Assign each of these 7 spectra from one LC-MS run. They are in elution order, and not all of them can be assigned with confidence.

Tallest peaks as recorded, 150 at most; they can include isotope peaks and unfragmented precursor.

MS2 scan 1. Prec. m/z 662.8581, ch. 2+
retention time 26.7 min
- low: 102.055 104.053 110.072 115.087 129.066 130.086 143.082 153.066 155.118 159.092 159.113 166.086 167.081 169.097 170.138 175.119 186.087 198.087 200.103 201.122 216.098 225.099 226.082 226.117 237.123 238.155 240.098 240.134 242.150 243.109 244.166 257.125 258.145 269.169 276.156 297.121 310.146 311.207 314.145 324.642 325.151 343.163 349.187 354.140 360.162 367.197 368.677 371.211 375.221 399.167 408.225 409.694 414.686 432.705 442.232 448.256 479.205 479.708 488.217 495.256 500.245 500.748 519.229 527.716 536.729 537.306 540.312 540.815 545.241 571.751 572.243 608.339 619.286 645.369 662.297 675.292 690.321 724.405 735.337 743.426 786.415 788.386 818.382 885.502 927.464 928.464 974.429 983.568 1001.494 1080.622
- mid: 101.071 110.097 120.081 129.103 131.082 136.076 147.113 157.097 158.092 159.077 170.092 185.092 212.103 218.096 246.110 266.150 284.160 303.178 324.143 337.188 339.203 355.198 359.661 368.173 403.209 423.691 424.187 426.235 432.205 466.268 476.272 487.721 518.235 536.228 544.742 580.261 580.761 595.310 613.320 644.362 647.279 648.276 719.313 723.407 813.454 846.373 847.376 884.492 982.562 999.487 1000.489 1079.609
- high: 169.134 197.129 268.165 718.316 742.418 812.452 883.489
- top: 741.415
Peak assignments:
102.06 → imm. E
129.10 → y1-H2O
130.09 → y1-NH3
131.08 → a2
147.11 → y1
159.08 → b2
240.13 → int(AAP)
242.15 → int(VAA)
246.11 → b3
258.15 → y2-H2O
266.15 → int(APP)
268.17 → int(PVA)
269.17 → int(PVA) M+1
276.16 → y2
284.16 → int(SPV)
325.15 → b4-H2O
337.19 → int(AAPP)
339.20 → int(PVAA)
343.16 → b4
355.20 → int(ASPV)
367.20 → int(PPAT)
371.21 → y7++
375.22 → y3
442.23 → b5
466.27 → int(PPATV)
476.27 → y4
495.26 → b6-H2O
540.31 → y11++
540.82 → y11++ M+1
595.31 → int(PPATVE)
644.36 → y6
645.37 → y6 M+1
723.41 → y7-H2O
724.41 → y7-H2O M+1
741.42 → y7
742.42 → y7 M+1
743.43 → y7 M+2
812.45 → y8
813.45 → y8 M+1
883.49 → y9
884.49 → y9 M+1
885.50 → y9 M+2
982.56 → y10
983.57 → y10 M+1
1079.61 → y11
Matches:
  SASPVAAPPATVEK: 0.99
Mods: none; Formula: C58H97N15O20; Share of listed intensity explained: 45%; Bonds covered: 11 of 13; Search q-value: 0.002; Precursor neutral mass: 1323.702 Da

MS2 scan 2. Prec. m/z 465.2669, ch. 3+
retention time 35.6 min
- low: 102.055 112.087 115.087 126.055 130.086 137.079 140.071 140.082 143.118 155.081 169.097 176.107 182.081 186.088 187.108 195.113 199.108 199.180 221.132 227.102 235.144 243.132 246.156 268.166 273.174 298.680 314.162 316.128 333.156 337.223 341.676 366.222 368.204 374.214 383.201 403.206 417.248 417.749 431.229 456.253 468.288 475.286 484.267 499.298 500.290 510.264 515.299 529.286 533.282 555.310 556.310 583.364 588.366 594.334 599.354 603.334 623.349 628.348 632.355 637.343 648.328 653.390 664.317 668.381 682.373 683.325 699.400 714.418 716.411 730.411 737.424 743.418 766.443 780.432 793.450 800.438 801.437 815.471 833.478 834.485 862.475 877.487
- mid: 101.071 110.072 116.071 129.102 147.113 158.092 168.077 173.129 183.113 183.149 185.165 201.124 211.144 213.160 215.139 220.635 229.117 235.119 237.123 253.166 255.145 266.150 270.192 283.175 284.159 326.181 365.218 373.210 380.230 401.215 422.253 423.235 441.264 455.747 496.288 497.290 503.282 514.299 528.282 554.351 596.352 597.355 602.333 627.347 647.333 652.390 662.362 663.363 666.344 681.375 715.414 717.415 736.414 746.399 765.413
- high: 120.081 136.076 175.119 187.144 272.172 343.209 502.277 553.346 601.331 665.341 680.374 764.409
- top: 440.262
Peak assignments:
112.09 → imm. R-NH3
158.09 → y1-NH3
169.10 → b2-H2O
175.12 → y1
187.11 → b2
220.64 → b4++
255.15 → y2-NH3
272.17 → y2
273.17 → y2 M+1
326.18 → b3-NH3
343.21 → b3
368.20 → int(PRGG)
422.25 → b4-H2O
423.24 → b4-NH3
440.26 → b4
441.26 → b4 M+1
601.33 → b12-NH3++
Matches:
  SVRPRAPRGGSPR picked at isotope +1: 0.90
Mods: none; Formula: C57H101N25O16; Share of listed intensity explained: 25%; Bonds covered: 5 of 12; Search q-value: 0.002; Organism: Drosophila melanogaster; Precursor neutral mass: 1392.779 Da (M+1 peak)

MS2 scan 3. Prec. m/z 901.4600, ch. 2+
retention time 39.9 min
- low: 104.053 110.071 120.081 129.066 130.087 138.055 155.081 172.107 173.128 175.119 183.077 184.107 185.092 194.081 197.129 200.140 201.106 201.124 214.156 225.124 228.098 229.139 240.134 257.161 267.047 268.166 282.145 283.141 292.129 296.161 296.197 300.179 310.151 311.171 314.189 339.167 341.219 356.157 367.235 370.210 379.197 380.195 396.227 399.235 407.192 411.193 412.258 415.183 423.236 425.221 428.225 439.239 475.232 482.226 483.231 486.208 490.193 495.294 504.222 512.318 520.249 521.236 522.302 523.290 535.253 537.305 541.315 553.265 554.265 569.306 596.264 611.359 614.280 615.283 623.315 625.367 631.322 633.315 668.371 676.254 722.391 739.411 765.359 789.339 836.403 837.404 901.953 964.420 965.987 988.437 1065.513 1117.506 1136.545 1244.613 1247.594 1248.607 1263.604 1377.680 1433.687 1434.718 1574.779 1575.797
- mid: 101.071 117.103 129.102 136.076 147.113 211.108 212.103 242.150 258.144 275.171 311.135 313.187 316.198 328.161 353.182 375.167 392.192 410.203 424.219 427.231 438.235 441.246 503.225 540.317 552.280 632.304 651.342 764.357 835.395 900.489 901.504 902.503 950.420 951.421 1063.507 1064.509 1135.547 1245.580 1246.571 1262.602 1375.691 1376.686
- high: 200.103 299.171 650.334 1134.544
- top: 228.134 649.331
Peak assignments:
101.07 → imm. Q
129.10 → y1-H2O
130.09 → y1-NH3
136.08 → imm. Y
147.11 → y1
172.11 → int(QA-CO)
184.11 → int(PN-CO)
200.10 → int(QA)
200.14 → a2
201.11 → int(QA) M+1
211.11 → b2-NH3
212.10 → int(PN)
214.16 → int(QL-CO)
228.13 → b2
229.14 → b2 M+1
242.15 → int(QL)
257.16 → y2-H2O
258.14 → y2-NH3
275.17 → y2
282.15 → b3-NH3
292.13 → int(YQ)
299.17 → b3
313.19 → int(AQL)
314.19 → int(AQL) M+1
328.16 → int(QAQ)
370.21 → int(QLQ)
375.17 → int(PNY)
399.24 → a4
410.20 → b4-NH3
415.18 → int(LN[Deamidated]AD)
427.23 → b4
438.24 → y3
439.24 → y3 M+1
441.25 → int(QAQL)
490.19 → int(DPNY)
503.23 → int(PNYQ)
512.32 → a5
522.30 → b5-H2O
523.29 → b5-NH3
535.25 → y4-NH3
540.32 → b5
552.28 → y4
632.30 → y5-NH3
649.33 → y5
650.33 → y5 M+1
651.34 → y5 M+2
668.37 → b6
722.39 → b7-NH3
739.41 → b7
764.36 → y6
765.36 → y6 M+1
835.40 → y7
836.40 → y7 M+1
837.40 → y7 M+2
950.42 → y8
951.42 → y8 M+1
1063.51 → y9
1064.51 → y9 M+1
1065.51 → y9 M+2
1134.54 → y10
1135.55 → y10 M+1
1136.55 → y10 M+2
1245.58 → y11-NH3
1262.60 → y11
1263.60 → y11 M+1
1375.69 → y12
1376.69 → y12 M+1
1377.68 → y12 M+2
1574.78 → y14
Matches:
  VQAQLQALN[Deamidated]ADPNYQK: 0.99
Mods: deamidation on N9; Formula: C78H124N22O27; Share of listed intensity explained: 70%; Bonds covered: 14 of 15; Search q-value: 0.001; Organism: Drosophila melanogaster; Precursor neutral mass: 1800.905 Da

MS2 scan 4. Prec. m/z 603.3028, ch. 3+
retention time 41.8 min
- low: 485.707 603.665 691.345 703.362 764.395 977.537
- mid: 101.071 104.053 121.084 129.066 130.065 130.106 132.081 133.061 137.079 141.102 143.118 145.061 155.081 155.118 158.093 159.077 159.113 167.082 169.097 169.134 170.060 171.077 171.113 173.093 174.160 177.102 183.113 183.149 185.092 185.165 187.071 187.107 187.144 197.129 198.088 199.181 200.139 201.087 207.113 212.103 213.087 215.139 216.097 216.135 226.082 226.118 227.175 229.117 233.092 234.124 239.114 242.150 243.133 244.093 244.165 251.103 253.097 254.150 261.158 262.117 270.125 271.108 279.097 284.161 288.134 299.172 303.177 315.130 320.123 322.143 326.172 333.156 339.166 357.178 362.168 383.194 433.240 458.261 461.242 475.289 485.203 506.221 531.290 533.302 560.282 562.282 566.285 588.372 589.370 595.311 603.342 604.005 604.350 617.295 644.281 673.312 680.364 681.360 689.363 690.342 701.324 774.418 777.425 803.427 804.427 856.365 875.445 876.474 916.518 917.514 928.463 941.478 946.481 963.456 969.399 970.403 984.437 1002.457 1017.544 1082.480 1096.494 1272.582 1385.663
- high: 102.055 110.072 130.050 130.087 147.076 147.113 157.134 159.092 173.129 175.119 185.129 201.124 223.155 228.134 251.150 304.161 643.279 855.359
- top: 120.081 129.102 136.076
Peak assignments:
102.06 → imm. E
110.07 → imm. H
157.13 → a2
158.09 → y1-NH3
175.12 → y1
185.13 → b2
304.16 → y2
322.14 → y5++
485.20 → y8++
485.71 → y8++ M+1
506.22 → y4
595.31 → b6-H2O
643.28 → y5
644.28 → y5 M+1
690.34 → y12++
855.36 → y7
856.37 → y7 M+1
969.40 → y8
970.40 → y8 M+1
1082.48 → y9
Matches:
  LAEN[Deamidated]LALINPDHSDER: 0.55
  LAENLALINPDHSDER picked at isotope +1: 0.30
Precursor neutral mass: 1806.887 Da

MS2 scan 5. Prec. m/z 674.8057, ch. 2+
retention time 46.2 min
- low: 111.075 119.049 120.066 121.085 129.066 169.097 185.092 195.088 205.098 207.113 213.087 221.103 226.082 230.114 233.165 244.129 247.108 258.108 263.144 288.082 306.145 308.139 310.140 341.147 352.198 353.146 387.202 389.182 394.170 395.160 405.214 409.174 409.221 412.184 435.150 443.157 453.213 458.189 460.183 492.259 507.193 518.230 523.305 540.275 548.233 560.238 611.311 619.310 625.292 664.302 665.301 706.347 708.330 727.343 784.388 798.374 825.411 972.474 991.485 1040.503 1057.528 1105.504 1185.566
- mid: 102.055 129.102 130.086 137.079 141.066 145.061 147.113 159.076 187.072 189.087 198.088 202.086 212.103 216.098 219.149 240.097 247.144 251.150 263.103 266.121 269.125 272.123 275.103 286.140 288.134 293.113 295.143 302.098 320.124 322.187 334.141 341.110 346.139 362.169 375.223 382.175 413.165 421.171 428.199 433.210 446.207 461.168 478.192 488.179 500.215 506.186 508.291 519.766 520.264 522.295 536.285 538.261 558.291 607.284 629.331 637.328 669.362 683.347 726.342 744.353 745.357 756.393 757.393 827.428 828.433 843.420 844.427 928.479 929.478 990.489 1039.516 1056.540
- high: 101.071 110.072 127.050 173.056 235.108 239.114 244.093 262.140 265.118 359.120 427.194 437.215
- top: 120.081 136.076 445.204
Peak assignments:
102.06 → y1-H2O
110.07 → imm. H
111.08 → imm. H M+1
120.07 → y1
120.08 → imm. F
121.09 → imm. F M+1
145.06 → a2
173.06 → b2
189.09 → y2-H2O
216.10 → a3
226.08 → b3-H2O
244.09 → b3
286.14 → int(VDA)
302.10 → int(DAD)
322.19 → int(AIH)
334.14 → int(ADF)
341.11 → b4-H2O
352.20 → int(IHT)
359.12 → b4
362.17 → int(DFV)
427.19 → y4-H2O
428.20 → y4-H2O M+1
433.21 → int(ADFV)
437.22 → int(DAIH)
445.20 → y4
446.21 → y4 M+1
478.19 → a5
488.18 → b5-H2O
506.19 → b5
507.19 → b5 M+1
540.28 → y5-H2O
558.29 → y5
611.31 → y6-H2O
629.33 → y6
726.34 → y7-H2O
727.34 → y7-H2O M+1
744.35 → y7
745.36 → y7 M+1
825.41 → y8-H2O
843.42 → y8
844.43 → y8 M+1
972.47 → y9-H2O
990.49 → y9
991.49 → y9 M+1
Matches:
  GDADFVDAIHTST: 0.99
Mods: none; Formula: C57H85N15O23; Share of listed intensity explained: 39%; Bonds covered: 9 of 12; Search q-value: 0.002; Precursor neutral mass: 1347.597 Da

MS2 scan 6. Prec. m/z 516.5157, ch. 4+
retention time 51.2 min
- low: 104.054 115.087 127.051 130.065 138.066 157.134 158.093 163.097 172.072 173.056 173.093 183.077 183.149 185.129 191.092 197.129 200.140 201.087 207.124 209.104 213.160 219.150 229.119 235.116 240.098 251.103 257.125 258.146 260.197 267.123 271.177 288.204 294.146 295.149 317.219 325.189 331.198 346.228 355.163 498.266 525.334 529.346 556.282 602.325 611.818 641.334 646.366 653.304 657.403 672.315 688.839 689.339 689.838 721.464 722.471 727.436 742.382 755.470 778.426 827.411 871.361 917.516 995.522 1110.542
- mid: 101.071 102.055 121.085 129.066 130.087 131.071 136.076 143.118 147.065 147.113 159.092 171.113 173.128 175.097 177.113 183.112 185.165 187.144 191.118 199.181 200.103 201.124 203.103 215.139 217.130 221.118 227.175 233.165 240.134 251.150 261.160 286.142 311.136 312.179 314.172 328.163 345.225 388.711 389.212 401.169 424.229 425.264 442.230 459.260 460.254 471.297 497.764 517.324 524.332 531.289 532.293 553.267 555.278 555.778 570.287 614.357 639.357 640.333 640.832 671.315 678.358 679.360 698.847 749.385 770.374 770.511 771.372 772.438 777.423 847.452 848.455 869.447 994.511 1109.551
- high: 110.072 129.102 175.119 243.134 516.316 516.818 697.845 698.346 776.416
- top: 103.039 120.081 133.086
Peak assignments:
101.07 → imm. Q
102.06 → imm. E
110.07 → imm. H
120.08 → imm. F
121.09 → imm. F M+1
158.09 → y1-NH3
175.12 → y1
215.14 → a2
243.13 → b2
286.14 → int(N[Deamidated]GL)
312.18 → y2
314.17 → b3
328.16 → int(AQQ)
388.71 → y6++
389.21 → y6++ M+1
401.17 → int(N[Deamidated]GLD)
424.23 → y7++
425.26 → y3
442.23 → b4
497.76 → y8++
498.27 → y8++ M+1
524.33 → y4
525.33 → y4 M+1
553.27 → b5-NH3
555.28 → y9++
555.78 → y9++ M+1
556.28 → y9++ M+2
570.29 → b5
611.82 → y10++
639.36 → y5
640.33 → y11++
640.83 → y11++ M+1
641.33 → y11++ M+2
688.84 → y12-H2O++
689.34 → y12-H2O++ M+1
689.84 → y12-H2O++ M+2
697.85 → y12++
698.35 → y12++ M+1
698.85 → y12++ M+2
776.42 → y6
777.42 → y6 M+1
778.43 → y6 M+2
847.45 → y7
848.46 → y7 M+1
994.51 → y8
995.52 → y8 M+1
1109.55 → y9
Matches:
  LEAQQVN[Deamidated]GLDFAHDVLHR: 0.90
Mods: deamidation on N7; Formula: C90H139N27O29; Share of listed intensity explained: 40%; Bonds covered: 16 of 17; Organism: Drosophila melanogaster; Precursor neutral mass: 2062.034 Da

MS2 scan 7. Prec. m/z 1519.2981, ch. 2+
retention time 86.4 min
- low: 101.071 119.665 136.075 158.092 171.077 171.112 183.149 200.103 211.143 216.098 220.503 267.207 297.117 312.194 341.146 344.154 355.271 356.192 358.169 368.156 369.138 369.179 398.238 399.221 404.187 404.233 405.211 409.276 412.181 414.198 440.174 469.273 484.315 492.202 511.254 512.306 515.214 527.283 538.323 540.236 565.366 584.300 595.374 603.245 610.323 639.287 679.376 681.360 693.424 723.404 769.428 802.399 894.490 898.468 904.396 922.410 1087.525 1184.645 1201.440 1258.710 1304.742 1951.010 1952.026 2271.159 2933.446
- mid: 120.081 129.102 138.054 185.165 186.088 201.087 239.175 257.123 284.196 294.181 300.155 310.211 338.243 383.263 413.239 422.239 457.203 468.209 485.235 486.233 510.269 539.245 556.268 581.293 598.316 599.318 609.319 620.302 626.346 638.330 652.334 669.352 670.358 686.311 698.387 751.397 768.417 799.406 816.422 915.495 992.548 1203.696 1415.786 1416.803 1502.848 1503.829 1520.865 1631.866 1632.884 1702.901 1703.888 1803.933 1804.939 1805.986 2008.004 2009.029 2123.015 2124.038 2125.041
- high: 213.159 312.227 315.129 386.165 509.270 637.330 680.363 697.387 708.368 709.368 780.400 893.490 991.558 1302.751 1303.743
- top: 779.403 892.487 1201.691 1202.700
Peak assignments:
101.07 → imm. Q
120.08 → imm. F
129.10 → y1-H2O
158.09 → int(NA-CO)
171.11 → int(VA)
183.15 → int(PL-CO)
185.17 → a2
186.09 → int(NA)
200.10 → int(AQ)
201.09 → int(AE)
211.14 → int(PL)
213.16 → b2
216.10 → int(QS)
257.12 → int(NAA)
284.20 → int(LVA)
294.18 → y2
297.12 → int(AEN-H2O)
300.16 → int(VAE)
310.21 → int(PLV)
312.19 → int(LTP)
312.23 → b3
315.13 → int(AEN)
344.15 → int(QSQ)
355.27 → a4
358.17 → int(AAQS)
383.26 → b4
386.17 → int(AENA)
399.22 → int(SLTP)
405.21 → y3-NH3
413.24 → int(LVAE)
414.20 → int(VAEN)
422.24 → y3
484.32 → a5
509.27 → y4
510.27 → y4 M+1
512.31 → b5
565.37 → int(PLVLAA)
609.32 → b6-NH3
610.32 → b6-NH3 M+1
620.30 → y5-NH3
626.35 → b6
637.33 → y5
638.33 → y5 M+1
679.38 → b7-H2O
680.36 → b7-NH3
681.36 → b7-NH3 M+1
697.39 → b7
698.39 → b7 M+1
708.37 → y6
709.37 → y6 M+1
751.40 → b8-NH3
768.42 → b8
769.43 → b8 M+1
779.40 → y7
780.40 → y7 M+1
892.49 → y8
893.49 → y8 M+1
894.49 → y8 M+2
898.47 → b9-NH3
915.50 → b9
991.56 → y9
1201.69 → y11
1202.70 → y11 M+1
1203.70 → y11 M+2
1302.75 → y12
1303.74 → y12 M+1
1304.74 → y12 M+2
1502.85 → y14
Matches:
  VLVAENAAFN[Deamidated]GFTAESLTPLVLAAQSQFK: 0.90
Mods: deamidation on N10; Formula: C139H217N33O43; Share of listed intensity explained: 69%; Bonds covered: 19 of 28; Organism: Drosophila melanogaster; Precursor neutral mass: 3036.582 Da

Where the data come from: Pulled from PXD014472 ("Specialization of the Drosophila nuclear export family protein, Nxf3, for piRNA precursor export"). Species sampled: Drosophila melanogaster. Recorded for this sample: strain: w1118; material: ovary; genotype: wild type (control); time: 3-5 days old; treatment: Nxf3 immunoprecipitation; extract: anti-Nxf3 immunoprecipitate, on-bead trypsin digest. The enzyme used for digestion was trypsin. Precursors were fragmented using HCD; instrument: Q Exactive HF.